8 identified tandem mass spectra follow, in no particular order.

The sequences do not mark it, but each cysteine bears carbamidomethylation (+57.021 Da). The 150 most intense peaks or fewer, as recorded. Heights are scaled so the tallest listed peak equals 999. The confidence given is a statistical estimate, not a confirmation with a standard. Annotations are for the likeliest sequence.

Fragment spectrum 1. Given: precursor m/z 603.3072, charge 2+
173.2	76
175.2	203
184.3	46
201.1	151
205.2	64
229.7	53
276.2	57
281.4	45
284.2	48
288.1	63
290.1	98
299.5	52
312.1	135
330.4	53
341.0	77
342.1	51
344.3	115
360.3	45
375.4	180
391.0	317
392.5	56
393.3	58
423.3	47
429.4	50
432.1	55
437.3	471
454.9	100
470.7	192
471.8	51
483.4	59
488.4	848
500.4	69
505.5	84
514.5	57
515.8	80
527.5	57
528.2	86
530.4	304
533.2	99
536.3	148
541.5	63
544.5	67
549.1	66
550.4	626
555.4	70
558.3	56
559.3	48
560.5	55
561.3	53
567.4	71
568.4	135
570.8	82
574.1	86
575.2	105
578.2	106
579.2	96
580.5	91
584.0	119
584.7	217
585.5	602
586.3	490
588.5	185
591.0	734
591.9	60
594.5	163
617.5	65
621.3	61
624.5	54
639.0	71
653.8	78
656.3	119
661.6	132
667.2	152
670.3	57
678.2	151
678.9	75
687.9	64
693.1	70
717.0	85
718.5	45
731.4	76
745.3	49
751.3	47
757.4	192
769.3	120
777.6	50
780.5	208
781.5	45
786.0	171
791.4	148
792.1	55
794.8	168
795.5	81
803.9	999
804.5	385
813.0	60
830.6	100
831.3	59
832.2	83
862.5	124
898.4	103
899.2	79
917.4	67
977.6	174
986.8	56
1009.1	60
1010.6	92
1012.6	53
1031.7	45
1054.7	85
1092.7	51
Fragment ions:
175.2 y1
201.1 a2
290.1 y2
344.3 b3
437.3 y3
500.4 a5
528.2 b5
550.4 y4
594.5 precursor-H2O 2+
656.3 b6
862.5 y7
977.6 y8
1031.7 b9
Best candidate: LDDALQLFDR
Reliability: high, 99%
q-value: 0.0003; Order not shown by the fragments: L1-D2, A4-L5

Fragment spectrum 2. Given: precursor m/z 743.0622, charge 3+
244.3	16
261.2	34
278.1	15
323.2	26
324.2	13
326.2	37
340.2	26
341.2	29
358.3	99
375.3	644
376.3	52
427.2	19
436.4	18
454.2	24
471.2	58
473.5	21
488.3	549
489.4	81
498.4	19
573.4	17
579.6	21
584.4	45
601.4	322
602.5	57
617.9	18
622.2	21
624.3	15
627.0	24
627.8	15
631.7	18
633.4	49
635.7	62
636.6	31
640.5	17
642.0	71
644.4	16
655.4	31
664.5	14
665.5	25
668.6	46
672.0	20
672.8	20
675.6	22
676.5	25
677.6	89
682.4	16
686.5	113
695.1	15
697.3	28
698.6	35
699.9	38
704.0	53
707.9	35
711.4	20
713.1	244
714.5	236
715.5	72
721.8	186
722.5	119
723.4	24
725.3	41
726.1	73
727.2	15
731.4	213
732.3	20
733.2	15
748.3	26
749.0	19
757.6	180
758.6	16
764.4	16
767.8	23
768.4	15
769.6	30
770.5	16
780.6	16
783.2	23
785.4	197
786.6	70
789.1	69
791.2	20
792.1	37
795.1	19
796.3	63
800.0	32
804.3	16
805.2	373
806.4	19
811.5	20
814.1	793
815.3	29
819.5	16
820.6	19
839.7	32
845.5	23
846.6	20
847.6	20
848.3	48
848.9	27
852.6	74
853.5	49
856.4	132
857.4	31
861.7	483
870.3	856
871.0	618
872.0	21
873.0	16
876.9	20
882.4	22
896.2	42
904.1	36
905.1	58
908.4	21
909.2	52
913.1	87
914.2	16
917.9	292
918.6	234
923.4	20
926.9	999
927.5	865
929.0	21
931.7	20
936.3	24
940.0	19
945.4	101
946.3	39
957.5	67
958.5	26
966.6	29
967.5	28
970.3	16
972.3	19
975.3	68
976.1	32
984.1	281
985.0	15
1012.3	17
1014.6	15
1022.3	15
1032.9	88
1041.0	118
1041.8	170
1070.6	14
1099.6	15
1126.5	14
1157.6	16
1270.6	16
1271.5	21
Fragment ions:
261.2 y2
375.3 y3
376.3 y3 isotope
471.2 y4-NH3
488.3 y4
489.4 y4 isotope
601.4 y5
602.5 y5 isotope
642.0 y12 2+
677.6 b13-H2O 2+
686.5 b13 2+
713.1 b14-H2O 2+
714.5 y6
715.5 y6 isotope
721.8 b14 2+
757.6 b15 2+
785.4 y7
786.6 y7 isotope
805.2 b16-H2O 2+
811.5 y15 2+
814.1 b16 2+
856.4 y8
857.4 y8 isotope
861.7 b17-H2O 2+
870.3 b17 2+
926.9 b18 2+
945.4 b9
946.3 b9 isotope
957.5 y9
958.5 y9 isotope
984.1 b19 2+
1041.0 b20 2+
Best candidate: YNAGLSHTTPDLTAALLLNNK
Reliability: high, 99%
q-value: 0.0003; Species: Oryza sativa; Order not shown by the fragments: Y1-S6, H7-T9, P10-L12

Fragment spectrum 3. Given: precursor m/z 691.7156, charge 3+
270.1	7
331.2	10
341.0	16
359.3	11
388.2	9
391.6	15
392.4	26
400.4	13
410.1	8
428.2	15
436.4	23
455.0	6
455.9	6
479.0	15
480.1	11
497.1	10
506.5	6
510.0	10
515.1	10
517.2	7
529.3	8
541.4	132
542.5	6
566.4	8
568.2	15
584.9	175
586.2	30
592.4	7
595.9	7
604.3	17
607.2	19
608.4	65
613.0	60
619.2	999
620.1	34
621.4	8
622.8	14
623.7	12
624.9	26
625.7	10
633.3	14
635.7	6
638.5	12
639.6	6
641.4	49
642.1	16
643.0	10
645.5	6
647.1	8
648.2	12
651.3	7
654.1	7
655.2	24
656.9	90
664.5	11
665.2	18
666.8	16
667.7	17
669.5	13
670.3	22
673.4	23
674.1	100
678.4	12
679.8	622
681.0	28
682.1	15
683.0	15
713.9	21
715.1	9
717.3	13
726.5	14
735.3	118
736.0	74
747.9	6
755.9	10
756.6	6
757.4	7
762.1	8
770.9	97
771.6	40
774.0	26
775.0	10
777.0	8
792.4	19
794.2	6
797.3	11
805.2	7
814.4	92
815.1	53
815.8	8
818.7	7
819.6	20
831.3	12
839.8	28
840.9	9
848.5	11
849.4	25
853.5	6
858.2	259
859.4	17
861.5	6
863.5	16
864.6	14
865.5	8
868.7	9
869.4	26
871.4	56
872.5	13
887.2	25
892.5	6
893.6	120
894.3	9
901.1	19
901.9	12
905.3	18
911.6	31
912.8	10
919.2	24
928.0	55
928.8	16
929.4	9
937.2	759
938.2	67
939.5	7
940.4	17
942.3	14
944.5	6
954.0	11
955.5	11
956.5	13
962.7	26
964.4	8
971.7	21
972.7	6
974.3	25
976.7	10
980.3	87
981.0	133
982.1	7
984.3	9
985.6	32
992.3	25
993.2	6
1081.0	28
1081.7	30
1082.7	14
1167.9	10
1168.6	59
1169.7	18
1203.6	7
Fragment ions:
436.4 y7 2+
541.4 y9 2+
584.9 y10 2+
619.2 y5-H2O or y18-H2O 3+
735.3 y13 2+
770.9 y14 2+
814.4 y15 2+
858.2 y16 2+ or b17 2+
871.4 y7
872.5 y7 isotope
893.6 y17 2+
937.2 y18 2+
981.0 y19 2+
992.3 b11
993.2 b11 isotope
1081.7 y9
1082.7 y9 isotope
1168.6 y10
1169.7 y10 isotope
Best candidate: ISSASSASTISPLPHMFVIK
Reliability: high, 99%
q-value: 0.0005; Order not shown by the fragments: A4-S5, S8-I10, P12-L13, P14-K20

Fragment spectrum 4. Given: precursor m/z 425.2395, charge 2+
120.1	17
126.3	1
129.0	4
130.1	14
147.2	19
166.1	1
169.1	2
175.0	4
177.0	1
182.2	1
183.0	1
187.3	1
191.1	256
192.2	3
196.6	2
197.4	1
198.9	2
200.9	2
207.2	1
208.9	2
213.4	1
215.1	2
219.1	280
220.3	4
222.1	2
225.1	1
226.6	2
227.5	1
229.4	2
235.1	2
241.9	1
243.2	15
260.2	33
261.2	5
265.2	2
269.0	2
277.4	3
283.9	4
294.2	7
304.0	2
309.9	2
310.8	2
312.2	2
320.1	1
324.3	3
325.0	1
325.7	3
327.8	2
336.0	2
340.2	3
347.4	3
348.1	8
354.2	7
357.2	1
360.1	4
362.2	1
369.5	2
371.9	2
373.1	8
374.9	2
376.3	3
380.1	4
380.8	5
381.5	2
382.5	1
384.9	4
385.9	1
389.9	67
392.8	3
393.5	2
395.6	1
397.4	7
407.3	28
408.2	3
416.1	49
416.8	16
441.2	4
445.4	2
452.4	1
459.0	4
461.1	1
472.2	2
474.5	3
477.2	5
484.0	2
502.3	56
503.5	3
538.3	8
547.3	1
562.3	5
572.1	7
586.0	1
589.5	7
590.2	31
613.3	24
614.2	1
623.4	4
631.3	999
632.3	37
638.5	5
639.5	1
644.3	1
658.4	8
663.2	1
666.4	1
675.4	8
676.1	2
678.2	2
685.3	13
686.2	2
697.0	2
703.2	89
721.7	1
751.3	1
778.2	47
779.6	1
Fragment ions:
191.1 a2
219.1 b2
260.2 y2
389.9 y6 2+
416.1 precursor-H2O 2+
502.3 y4
503.5 y4 isotope
590.2 b5
613.3 y5-H2O
614.2 y5-H2O isotope
631.3 y5
632.3 y5 isotope
703.2 b6
778.2 y6
Best candidate: AFEELLK
Reliability: high, 99%
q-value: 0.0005; Order not shown by the fragments: E4-L5

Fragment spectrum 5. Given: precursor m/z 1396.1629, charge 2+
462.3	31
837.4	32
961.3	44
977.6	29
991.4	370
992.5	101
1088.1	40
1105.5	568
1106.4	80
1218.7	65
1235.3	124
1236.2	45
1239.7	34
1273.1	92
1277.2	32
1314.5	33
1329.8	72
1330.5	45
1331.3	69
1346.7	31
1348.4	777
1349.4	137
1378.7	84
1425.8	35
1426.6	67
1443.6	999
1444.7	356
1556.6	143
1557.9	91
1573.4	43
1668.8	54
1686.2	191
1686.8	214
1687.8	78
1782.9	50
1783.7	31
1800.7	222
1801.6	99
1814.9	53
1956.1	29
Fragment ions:
462.3 y4
837.4 y7
991.4 y9
992.5 y9 isotope
1105.5 y10
1218.7 y11
1235.3 b11
1236.2 b11 isotope
1239.7 y22 2+
1330.5 b12-H2O
1331.3 b12-NH3
1346.7 y12
1348.4 b12
1349.4 b12 isotope
1426.6 y13-NH3
1443.6 y13
1444.7 y13 isotope
1556.6 y14
1573.4 b14
1686.8 b15
1687.8 b15 isotope
1782.9 b16-H2O
1800.7 b16
1801.6 b16 isotope
1814.9 y16
Best candidate: ALEEQYGGEEELPQINPGFNNAPFK
Reliability: fairly high, 90%
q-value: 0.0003; Order not shown by the fragments: A1-E3, E4-E9, P17-G18, F19-N21, A22-K25

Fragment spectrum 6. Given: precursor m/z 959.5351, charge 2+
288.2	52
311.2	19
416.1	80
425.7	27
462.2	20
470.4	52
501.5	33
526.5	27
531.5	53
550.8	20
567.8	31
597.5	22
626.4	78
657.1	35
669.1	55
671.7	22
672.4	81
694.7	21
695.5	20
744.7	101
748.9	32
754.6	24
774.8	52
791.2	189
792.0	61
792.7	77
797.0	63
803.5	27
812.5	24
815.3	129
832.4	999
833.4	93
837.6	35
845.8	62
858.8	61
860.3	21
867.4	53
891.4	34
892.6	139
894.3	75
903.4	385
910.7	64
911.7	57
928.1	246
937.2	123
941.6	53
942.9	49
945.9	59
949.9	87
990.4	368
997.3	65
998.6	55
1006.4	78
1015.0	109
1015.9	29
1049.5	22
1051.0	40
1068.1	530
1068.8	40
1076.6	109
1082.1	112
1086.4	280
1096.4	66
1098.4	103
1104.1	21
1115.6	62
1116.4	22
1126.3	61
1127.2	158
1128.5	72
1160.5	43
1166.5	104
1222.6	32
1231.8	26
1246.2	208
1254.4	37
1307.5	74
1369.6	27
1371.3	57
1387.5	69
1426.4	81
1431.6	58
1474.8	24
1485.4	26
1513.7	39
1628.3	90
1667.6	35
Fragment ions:
288.2 y2
669.1 b7-H2O
803.5 y16 2+
815.3 b8
832.4 y8
833.4 y8 isotope
867.4 y17 2+
903.4 y9
928.1 b9
990.4 y10
997.3 b10-H2O
1086.4 b11
1166.5 b12-NH3
1222.6 b13-H2O
1369.6 b14-H2O
1387.5 b14
1431.6 y14
1474.8 b15
1513.7 b16-H2O
Best candidate: LAQSSVTQLSAPGFSGVIR
Reliability: high, 99%
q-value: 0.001; Order not shown by the fragments: L1-A2, V6-Q8, P12-F14, G16-V17, I18-R19

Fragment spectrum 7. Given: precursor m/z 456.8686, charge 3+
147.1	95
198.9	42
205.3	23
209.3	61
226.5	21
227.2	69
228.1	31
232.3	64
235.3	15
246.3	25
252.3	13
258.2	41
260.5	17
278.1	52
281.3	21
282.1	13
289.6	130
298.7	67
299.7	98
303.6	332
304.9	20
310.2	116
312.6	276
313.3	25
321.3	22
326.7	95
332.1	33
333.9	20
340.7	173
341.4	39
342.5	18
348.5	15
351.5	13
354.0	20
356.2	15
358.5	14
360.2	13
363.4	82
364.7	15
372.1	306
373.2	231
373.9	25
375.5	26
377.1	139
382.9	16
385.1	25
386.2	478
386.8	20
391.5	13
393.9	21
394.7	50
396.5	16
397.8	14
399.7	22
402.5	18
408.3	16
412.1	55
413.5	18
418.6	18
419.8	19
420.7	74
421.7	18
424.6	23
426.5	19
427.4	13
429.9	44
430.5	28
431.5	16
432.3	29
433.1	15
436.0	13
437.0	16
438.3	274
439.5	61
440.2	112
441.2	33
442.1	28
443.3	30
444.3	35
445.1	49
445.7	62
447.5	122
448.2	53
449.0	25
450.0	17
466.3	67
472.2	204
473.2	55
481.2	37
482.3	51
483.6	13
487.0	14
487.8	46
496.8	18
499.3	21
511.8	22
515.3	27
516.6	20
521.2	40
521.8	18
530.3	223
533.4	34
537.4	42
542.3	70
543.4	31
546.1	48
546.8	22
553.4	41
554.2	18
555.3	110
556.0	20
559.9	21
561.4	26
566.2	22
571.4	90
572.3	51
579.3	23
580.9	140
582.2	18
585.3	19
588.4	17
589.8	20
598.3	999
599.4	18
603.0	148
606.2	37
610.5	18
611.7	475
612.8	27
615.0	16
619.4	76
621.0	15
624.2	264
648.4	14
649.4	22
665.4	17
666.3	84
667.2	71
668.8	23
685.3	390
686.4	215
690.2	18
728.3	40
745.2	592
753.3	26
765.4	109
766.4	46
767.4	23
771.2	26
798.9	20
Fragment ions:
147.1 y1
278.1 a3
299.7 y4 2+
303.6 b6-H2O 2+
310.2 y2
312.6 b6 2+
377.1 b4
386.2 b7 2+
438.3 y3
530.3 b9 2+
580.9 y9 2+
598.3 y4
599.4 y4 isotope
611.7 b10 2+
624.2 b6
745.2 y5
Best candidate: AHPASCFCQYK
Reliability: high, 99%
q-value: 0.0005; Species: Oryza sativa; Order not shown by the fragments: A1-H2, P3-A4, S5-C6

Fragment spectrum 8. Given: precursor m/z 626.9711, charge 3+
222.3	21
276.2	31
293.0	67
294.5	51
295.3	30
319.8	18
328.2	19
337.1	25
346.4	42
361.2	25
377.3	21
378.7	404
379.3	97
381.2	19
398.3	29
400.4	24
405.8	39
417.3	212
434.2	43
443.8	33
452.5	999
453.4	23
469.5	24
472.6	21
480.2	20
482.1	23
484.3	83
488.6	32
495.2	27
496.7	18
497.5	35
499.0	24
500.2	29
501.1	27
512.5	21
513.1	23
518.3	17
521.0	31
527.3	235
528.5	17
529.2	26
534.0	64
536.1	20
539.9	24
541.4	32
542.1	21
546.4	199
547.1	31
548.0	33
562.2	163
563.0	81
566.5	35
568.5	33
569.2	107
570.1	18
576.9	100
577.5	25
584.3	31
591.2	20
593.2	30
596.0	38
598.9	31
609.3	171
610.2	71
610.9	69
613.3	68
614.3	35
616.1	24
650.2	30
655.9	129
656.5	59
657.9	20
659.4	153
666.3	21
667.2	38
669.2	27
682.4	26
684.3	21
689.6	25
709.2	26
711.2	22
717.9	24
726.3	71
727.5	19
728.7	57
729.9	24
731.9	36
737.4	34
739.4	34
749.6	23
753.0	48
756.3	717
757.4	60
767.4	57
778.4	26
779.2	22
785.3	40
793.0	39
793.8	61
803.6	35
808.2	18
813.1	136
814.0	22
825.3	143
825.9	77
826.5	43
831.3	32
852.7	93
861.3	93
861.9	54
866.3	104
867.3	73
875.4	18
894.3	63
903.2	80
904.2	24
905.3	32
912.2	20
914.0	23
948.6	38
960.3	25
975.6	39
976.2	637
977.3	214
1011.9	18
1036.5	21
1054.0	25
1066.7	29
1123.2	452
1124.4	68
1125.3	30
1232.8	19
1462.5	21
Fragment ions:
293.0 b2
378.7 y7 2+
417.3 y4
452.5 y8 2+
546.4 y5
562.2 b8 2+
569.2 b4
570.1 b4 isotope
655.9 y11 2+
659.4 y6
666.3 b5
756.3 y7
757.4 y7 isotope
813.1 b6
814.0 b6 isotope
852.7 b14 2+
903.2 y8
904.2 y8 isotope
976.2 b7
977.3 b7 isotope
1123.2 b8
1124.4 b8 isotope
1462.5 b11
Best candidate: YEIYPFYFPLEANGR
Reliability: high, 99%
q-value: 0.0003; Species: Oryza sativa; Order not shown by the fragments: Y1-E2, I3-Y4, A12-G14

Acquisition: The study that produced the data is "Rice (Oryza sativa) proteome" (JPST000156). The sample comes from Oryza sativa. For digestion, trypsin was used. Tandem mass spectra were obtained on LTQ Orbitrap. The fragment scans are low resolution (about ±0.5 m/z).